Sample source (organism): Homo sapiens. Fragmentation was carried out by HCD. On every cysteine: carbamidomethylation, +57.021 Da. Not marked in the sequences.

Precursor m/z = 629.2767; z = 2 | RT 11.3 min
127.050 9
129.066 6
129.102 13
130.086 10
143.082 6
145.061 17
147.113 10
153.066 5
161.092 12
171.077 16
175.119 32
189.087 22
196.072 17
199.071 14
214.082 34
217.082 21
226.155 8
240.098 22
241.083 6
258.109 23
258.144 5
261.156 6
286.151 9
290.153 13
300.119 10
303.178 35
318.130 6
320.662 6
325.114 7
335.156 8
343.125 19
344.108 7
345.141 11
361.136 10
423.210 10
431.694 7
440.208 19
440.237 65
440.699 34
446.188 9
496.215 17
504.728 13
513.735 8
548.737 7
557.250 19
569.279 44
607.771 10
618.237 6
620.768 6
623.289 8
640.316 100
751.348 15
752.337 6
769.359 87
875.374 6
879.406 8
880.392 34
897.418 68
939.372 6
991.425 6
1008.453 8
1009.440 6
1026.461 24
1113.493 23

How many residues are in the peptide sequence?
10 residues.

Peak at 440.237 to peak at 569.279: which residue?
Here the gap is 129.042, a match for glutamate (E) with its residue mass of 129.043.

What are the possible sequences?
(+43.01)-TSEQEAEHQR (prob. 0.99)

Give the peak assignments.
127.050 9 unassigned
129.066 6 unassigned
129.102 13 unassigned
130.086 10 unassigned
143.082 6 unassigned
145.061 17 b1+
147.113 10 unassigned
153.066 5 unassigned
161.092 12 unassigned
171.077 16 unassigned
175.119 32 y1+
189.087 22 int. SE-CO
196.072 17 unassigned
199.071 14 int. SE-H2O
214.082 34 b2-H2O+
217.082 21 int. SE
226.155 8 unassigned
240.098 22 int. EQ-H2O
241.083 6 unassigned
258.109 23 int. EQ
258.144 5 unassigned
261.156 6 unassigned
286.151 9 y2-NH3+
290.153 13 unassigned
300.119 10 unassigned
303.178 35 y2+
318.130 6 unassigned
320.662 6 y5++
325.114 7 unassigned
335.156 8 unassigned
343.125 19 b3-H2O+
344.108 7 unassigned
345.141 11 int. SEQ
361.136 10 b3+
423.210 10 y3-NH3+
431.694 7 unassigned
440.208 19 y7-H2O++
440.237 65 y3+
440.699 34 y7-NH3++
446.188 9 unassigned
496.215 17 unassigned
504.728 13 y8-H2O++
513.735 8 y8++
548.737 7 y9-NH3++
557.250 19 y9++
569.279 44 y4+
607.771 10 unassigned
618.237 6 b5+
620.768 6 prec-NH3++
623.289 8 y5-NH3+
640.316 100 y5+
751.348 15 y6-H2O+
752.337 6 y6-NH3+
769.359 87 y6+
875.374 6 unassigned
879.406 8 y7-H2O+
880.392 34 y7-NH3+
897.418 68 y7+
939.372 6 unassigned
991.425 6 unassigned
1008.453 8 y8-H2O+
1009.440 6 y8-NH3+
1026.461 24 y8+
1113.493 23 y9+

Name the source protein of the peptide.
Ras GTPase-activating-like protein IQGAP1 (IQGAP1, P46940), residues 1413 to 1422.

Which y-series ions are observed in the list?
y1, y2, y3, y4, y5, y6, y7, y8 and y9.

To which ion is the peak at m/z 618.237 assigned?
Identity of m/z 618.237: b5+ - the first 5 residues (TSEQE), charge 1+.

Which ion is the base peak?
At m/z 640.316 the ion is y5+, which denotes the last 5 residues (AEHQR), charge 1+.